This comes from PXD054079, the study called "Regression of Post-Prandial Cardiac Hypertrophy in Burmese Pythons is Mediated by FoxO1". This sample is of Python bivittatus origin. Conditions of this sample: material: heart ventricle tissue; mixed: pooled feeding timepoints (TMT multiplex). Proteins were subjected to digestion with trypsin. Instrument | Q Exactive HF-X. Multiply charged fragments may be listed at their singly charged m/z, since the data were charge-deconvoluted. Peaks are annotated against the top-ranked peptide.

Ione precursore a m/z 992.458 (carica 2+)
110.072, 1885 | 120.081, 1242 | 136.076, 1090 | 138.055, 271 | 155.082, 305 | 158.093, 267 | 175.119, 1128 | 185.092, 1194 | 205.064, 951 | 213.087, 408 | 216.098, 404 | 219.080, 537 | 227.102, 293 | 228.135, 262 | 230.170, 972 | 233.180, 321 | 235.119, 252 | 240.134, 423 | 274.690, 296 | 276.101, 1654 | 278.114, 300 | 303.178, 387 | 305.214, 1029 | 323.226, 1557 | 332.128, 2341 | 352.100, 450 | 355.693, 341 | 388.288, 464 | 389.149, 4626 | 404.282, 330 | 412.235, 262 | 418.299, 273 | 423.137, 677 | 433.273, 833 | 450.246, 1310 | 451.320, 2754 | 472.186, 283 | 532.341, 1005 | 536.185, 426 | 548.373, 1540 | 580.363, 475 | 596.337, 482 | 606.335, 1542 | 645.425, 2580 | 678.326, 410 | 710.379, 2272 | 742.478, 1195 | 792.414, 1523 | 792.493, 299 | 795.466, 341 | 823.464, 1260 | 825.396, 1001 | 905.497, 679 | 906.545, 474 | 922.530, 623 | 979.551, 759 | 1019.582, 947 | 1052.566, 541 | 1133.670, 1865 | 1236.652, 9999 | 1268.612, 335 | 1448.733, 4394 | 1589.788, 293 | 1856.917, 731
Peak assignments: 175.119 y1 +R, 303.178 y2 +Q, 450.246 y3 +F, 606.335 y5 +GV, 792.414 y6 +W, 905.497 y7 +L, 1052.566 y8 +F, 1236.652 y10 +PS, 1448.733 y12 +PD, 185.092 b2 +(ac)-AA, 332.128 b3 +M(ox), 389.149 b4 +G, 536.185 b5 +M(ox), 158.093 y1-17, 472.186 b5-64, 205.064 internal M(ox)G, 213.087 internal PD, 219.080 internal AM(ox), 276.101 internal AM(ox)G, 352.100 internal M(ox)GM(ox), 423.137 internal AM(ox)GM(ox), 120.081 F immonium
Sequences that fit:
- (ac)-AAM(ox)GM(ox)PDPSFLWGVFQR	0.99
Modifications: acetylation on the N-terminus, oxidation on M3 and oxidation on M5 | Bond coverage: 12 of 16 | Organism: Python bivittatus | Residues whose order the peaks leave open: A1-A2, P6-D7, P8-S9, G13-V14